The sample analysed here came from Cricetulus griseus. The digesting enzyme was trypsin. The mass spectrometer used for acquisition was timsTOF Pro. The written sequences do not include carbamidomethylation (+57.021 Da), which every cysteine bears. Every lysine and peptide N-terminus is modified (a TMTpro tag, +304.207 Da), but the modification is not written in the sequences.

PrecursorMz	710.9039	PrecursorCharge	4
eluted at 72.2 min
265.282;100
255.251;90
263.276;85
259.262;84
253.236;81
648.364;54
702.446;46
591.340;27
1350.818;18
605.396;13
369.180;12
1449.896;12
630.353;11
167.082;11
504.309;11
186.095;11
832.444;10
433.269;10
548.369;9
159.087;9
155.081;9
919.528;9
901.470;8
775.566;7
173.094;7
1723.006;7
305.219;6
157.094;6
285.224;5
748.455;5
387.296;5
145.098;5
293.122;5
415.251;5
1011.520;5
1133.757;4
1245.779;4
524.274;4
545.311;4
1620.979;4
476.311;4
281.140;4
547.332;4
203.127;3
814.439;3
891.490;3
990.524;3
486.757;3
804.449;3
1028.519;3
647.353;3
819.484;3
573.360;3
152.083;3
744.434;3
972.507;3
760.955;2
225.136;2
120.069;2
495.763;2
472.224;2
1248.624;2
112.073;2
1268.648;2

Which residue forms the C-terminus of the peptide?
Residue: lysine (K).

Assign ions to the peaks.
548.369 is y2, 605.396 is y3, 702.446 is y4, 1350.818 is y7, 1449.896 is y8, 760.955 is y9++, 1723.006 is y11, 433.269 is b1, 504.309 is b2, 591.340 is b3, 648.364 is b4, 832.444 is b6, 990.524 is b8, 1245.779 is y6-H2O, 630.353 is b4-H2O, 814.439 is b6-H2O, 901.470 is b7-H2O, 972.507 is b8-H2O, 476.311 is a2, 804.449 is a6, 748.455 is int. VSEK

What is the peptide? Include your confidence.
QASGPSSAGATTAVSEKPGPK (confident, 99%)

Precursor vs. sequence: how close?
The calculated m/z equals 710.9038; accordingly, the error equals +0.1 ppm.

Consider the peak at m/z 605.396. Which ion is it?
The ion y3 accounts for m/z 605.396: the last 3 residues (GPK), charge 1+.

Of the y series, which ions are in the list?
y2, y3, y4, y7, y8, y9 and y11.

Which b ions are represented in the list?
b1, b2, b3, b4, b6 and b8.